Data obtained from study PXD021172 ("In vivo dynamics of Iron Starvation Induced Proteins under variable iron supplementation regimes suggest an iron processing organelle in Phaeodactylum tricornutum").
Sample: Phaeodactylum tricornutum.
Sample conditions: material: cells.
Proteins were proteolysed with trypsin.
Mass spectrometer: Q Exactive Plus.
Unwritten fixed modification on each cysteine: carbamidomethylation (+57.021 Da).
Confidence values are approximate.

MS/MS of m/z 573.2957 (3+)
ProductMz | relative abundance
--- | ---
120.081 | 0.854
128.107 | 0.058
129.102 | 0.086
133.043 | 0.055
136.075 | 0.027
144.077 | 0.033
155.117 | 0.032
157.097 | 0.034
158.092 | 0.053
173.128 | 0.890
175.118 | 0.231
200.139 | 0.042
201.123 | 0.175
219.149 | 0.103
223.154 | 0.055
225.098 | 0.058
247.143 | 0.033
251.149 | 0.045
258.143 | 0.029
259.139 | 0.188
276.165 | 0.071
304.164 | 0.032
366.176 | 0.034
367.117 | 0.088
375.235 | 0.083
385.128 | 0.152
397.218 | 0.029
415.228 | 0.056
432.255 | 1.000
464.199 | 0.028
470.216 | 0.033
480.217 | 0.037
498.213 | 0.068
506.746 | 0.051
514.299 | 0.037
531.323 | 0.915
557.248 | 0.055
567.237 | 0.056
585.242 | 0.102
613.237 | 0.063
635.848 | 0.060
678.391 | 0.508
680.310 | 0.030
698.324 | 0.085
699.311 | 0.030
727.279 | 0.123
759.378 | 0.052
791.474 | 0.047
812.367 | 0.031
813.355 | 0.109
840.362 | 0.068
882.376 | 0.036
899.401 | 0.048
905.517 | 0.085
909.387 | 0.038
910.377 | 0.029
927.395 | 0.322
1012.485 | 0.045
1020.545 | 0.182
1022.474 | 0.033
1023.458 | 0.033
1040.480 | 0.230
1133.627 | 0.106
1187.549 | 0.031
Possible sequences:
1) TVCSHIDNLFVGVTR: 0.99
Theoretical neutral mass: 1716.8617 Da
Precursor error: +2.1 ppm
Bonds covered: 12 of 14
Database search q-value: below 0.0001
Protein: Large ribosomal subunit protein uL6 alpha-beta domain-containing protein (PHATRDRAFT_19025, B7FUB2)
Protein's organism: Phaeodactylum tricornutum
Residues the ladder does not order: T1-V2, C3-S4
Assignments:
  120.081 immonium F
  129.102 int(VG-CO)
  133.043 immonium C(cam)
  157.097 int(VG)
  158.092 y1-NH3
  173.128 a2
  175.118 y1
  201.123 b2
  219.149 int(FV-CO)
  223.154 int(HI-CO)
  225.098 int(SH)
  247.143 int(FV)
  251.149 int(HI)
  258.143 int(GVT)
  259.139 y2-NH3
  276.165 y2
  304.164 int(FVG)
  366.176 int(HID)
  367.117 int(CSH-H2O)
  375.235 y3
  385.128 int(CSH)
  415.228 y4-NH3
  432.255 y4
  464.199 b8++
  480.217 int(HIDN)
  498.213 int(CSHI)
  514.299 y5-NH3
  531.323 y5
  557.248 a5
  567.237 b5-H2O
  585.242 b5
  635.848 y11++
  678.391 y6
  680.310 b6-H2O
  698.324 b6
  759.378 y13++
  791.474 y7
  813.355 b7
  899.401 a8
  905.517 y8
  909.387 b8-H2O
  910.377 b8-NH3
  927.395 b8
  1012.485 a9
  1020.545 y9
  1022.474 b9-H2O
  1023.458 b9-NH3
  1040.480 b9
  1133.627 y10
  1187.549 b10